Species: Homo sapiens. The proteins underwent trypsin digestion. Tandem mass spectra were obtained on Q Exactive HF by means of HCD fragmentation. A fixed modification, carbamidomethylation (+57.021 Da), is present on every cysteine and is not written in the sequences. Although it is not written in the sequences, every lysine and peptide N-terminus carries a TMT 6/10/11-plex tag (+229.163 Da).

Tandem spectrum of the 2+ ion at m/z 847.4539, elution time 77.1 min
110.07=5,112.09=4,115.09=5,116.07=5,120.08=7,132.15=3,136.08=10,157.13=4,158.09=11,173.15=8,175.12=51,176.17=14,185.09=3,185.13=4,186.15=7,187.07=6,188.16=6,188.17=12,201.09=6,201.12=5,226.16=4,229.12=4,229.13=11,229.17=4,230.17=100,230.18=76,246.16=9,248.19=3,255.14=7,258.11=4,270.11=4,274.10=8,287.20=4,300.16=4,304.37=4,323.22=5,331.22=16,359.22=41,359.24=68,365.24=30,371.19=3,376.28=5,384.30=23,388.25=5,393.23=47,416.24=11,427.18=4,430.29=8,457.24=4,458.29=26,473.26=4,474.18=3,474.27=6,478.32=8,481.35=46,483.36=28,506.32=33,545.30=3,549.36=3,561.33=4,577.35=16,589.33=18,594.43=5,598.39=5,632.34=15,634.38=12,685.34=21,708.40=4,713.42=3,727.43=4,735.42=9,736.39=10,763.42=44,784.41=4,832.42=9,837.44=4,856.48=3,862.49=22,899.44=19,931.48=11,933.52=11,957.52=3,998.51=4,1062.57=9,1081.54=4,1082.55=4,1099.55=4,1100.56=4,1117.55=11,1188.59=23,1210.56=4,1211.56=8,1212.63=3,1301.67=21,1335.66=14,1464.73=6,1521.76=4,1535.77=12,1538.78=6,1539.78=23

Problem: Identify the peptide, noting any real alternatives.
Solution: YLAGEVAESADIAR
Conf.: 99%
Alternatives: -

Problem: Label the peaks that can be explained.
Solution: 112.09 R-NH3 immonium, 136.08 Y immonium, 157.13 internal LA-CO, 158.09 y1-NH3, 175.12 y1, 185.13 internal LA, 187.07 internal GE, 201.09 internal AE, 201.12 internal EV-CO, 229.12 internal EV, 229.13 y2-NH3, 230.17 intact tag, 246.16 y2, 258.11 internal AGE, 274.10 internal SAD, 300.16 internal EVA, 359.24 y3, 365.24 a1, 371.19 internal LAGE, 393.23 b1, 457.24 y4-NH3, 474.27 y4, 478.32 a2, 506.32 b2, 545.30 y5, 549.36 a3, 577.35 b3, 632.34 y6, 634.38 b4, 735.42 a5, 763.42 b5, 832.42 y8, 862.49 b6, 931.48 y9, 933.52 b7, 1062.57 b8, 1117.55 y11, 1188.59 y12, 1301.67 y13, 1335.66 b11